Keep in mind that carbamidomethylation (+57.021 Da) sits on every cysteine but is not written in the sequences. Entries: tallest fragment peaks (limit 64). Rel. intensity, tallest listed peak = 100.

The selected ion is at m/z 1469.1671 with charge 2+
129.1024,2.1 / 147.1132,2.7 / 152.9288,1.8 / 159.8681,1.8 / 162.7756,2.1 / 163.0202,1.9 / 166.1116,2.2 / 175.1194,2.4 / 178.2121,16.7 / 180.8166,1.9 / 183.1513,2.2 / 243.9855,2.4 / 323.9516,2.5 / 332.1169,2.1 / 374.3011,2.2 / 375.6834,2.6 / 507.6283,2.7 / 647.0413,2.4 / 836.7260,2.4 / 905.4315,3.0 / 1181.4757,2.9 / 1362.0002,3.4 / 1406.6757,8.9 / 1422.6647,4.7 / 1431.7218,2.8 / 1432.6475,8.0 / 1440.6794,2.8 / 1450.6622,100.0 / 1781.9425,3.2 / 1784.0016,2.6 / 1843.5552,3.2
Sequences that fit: unidentified

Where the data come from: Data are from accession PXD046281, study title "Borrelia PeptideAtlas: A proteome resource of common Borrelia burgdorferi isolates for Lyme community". Material from Borreliella burgdorferi was analysed. Experimental condition: run type: fraction series; strain: B31-5A4; extract: total proteome, high pH reversed-phase fractionation; fraction: fraction 12.